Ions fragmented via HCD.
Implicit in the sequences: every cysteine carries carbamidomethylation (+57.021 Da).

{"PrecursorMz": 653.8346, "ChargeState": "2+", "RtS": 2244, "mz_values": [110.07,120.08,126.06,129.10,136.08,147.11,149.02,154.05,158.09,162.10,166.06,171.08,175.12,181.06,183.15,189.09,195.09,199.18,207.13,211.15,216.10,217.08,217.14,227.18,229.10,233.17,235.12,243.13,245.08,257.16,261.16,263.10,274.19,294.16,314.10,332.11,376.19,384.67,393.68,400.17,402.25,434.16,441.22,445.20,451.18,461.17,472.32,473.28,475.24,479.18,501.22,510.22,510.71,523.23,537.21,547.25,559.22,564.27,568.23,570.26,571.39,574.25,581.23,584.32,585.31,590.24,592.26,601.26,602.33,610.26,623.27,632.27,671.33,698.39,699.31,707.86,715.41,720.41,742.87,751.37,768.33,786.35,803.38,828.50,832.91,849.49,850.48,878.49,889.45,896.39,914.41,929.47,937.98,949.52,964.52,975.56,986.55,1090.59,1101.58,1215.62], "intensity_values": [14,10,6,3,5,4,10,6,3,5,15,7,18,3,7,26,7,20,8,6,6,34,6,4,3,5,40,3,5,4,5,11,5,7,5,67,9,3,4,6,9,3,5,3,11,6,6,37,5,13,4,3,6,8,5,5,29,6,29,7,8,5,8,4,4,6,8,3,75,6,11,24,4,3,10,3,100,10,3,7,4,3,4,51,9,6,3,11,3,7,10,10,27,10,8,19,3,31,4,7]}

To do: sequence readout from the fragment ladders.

The precursor ion at m/z 653.8346 carries charge 2+, so its neutral mass is 1305.655 Da.

The y series is read from the C-terminus and starts from water plus a proton (19.018):
y1 175.12: +156.10 = R
y2 274.19: +99.07 = V
y3 402.25: +128.06 = Q
y4 473.28: +71.03 = A
y5 602.33: +129.05 = E
y6 715.41: +113.08 = L/I
y7 828.50: +113.09 = L/I
y8 975.56: +147.06 = F
y9 1090.59: +115.03 = D
Taking the last y ion from MH+ leaves 216.07 = possibly D + T, or E + S (order not shown)

b ladder as read from the N-terminus, with a proton (1.007) as the base:
b2 217.08: +216.07 = possibly D + T, or E + S (order not shown)
b3 332.11: +115.03 = D
b4 479.18: +147.07 = F
b5 592.26: +113.08 = L/I

Partial sequence: {216.07}DFLLEAQVR. L is written for L/I.

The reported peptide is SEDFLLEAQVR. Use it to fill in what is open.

216.07: SE, 216.075 by calculation
Peptide mass: 1305.656 Da (calculated).

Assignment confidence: 99%
Annotation:
120.08 imm. F
158.09 y1-NH3
175.12 y1
189.09 a2
199.18 internal-LL-CO
217.08 b2
227.18 internal-LL
233.17 internal-FL-CO
243.13 internal-LE
245.08 internal-ED
257.16 y2-NH3
261.16 internal-FL
263.10 internal-DF
274.19 y2
314.10 b3-H2O
332.11 b3
376.19 internal-DFL
402.25 y3
451.18 a4
461.17 b4-H2O
473.28 y4
479.18 b4
564.27 a5
574.25 b5-H2O
584.32 y5-H2O
585.31 y5-NH3
592.26 b5
602.33 y5
698.39 y6-NH3
715.41 y6
828.50 y7
975.56 y8
1090.59 y9